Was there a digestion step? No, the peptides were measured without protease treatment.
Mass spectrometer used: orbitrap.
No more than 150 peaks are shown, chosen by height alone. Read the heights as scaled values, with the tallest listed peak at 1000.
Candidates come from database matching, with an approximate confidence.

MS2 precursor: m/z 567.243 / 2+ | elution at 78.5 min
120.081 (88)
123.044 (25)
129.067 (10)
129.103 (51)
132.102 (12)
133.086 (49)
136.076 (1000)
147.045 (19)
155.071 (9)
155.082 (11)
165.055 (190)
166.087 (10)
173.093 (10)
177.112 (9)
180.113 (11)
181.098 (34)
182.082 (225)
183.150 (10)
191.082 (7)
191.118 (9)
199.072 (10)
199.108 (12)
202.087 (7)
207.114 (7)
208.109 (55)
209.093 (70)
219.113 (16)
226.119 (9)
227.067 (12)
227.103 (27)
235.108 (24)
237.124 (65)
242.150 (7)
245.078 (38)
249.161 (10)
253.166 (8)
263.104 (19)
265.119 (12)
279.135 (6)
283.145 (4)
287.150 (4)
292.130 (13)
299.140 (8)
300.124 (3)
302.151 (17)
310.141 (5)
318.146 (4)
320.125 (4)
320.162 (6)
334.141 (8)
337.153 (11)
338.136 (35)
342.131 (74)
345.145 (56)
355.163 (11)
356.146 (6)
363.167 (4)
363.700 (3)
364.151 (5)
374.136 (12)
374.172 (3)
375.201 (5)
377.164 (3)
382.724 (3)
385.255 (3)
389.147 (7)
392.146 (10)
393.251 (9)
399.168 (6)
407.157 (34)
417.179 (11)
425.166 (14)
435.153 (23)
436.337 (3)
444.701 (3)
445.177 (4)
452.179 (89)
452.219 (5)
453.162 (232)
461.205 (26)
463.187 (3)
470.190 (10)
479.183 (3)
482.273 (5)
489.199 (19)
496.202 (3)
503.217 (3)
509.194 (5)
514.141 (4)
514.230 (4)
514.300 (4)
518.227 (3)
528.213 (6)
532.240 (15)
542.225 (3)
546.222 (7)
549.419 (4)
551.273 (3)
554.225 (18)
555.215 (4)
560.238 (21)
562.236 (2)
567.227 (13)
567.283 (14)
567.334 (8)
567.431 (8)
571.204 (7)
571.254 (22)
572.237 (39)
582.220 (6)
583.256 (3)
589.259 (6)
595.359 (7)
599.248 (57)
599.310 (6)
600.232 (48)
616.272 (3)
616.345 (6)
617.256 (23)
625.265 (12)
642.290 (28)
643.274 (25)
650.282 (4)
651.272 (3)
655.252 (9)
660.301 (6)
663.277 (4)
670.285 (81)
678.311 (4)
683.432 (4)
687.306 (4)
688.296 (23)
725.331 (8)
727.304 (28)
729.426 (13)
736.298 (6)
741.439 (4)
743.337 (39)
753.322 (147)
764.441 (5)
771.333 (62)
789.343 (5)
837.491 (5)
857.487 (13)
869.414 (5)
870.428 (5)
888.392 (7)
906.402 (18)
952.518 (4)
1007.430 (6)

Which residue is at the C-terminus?
Tyrosine [Y].

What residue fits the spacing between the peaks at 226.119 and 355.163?
Delta = 129.044; match: glutamate (E) (residue mass 129.043).

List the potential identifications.
QPEDFATYY
Est. probability: 0.99
Could also be: none

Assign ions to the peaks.
120.081 -> immonium F, 136.076 -> immonium Y, 155.082 -> internal AT-H2O, 173.093 -> internal AT, 182.082 -> y1, 191.118 -> internal FA-CO, 199.108 -> internal PE-CO, 208.109 -> b2-H2O, 209.093 -> b2-NH3, 219.113 -> internal FA, 226.119 -> b2, 227.067 -> internal ED-H2O, 227.103 -> internal PE, 235.108 -> internal DF-CO, 237.124 -> internal TY-CO, 245.078 -> internal ED, 263.104 -> internal DF, 265.119 -> internal TY, 302.151 -> internal FAT-H2O, 320.162 -> internal FAT, 334.141 -> internal DFA, 337.153 -> b3-H2O, 338.136 -> b3-NH3, 342.131 -> internal PED, 345.145 -> y2, 355.163 -> b3, 374.136 -> internal EDF-H2O, 392.146 -> internal EDF, 452.179 -> b4-H2O, 453.162 -> b4-NH3, 463.187 -> internal EDFA, 470.190 -> b4, 489.199 -> internal PEDF, 560.238 -> internal PEDFA, 589.259 -> a5, 599.248 -> b5-H2O, 600.232 -> b5-NH3, 617.256 -> b5, 660.301 -> a6, 670.285 -> b6-H2O, 688.296 -> b6, 771.333 -> b7-H2O, 789.343 -> b7

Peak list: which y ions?
y1 and y2.

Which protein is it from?
Immunoglobulin kappa variable 1D-12 (IGKV1D-12, P01611), residues 101 to 109 (other genes whose proteins hold it: 10).

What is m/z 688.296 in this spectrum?
Ion b6 is the peak at m/z 688.296: the first 6 residues (QPEDFA), charge 1+.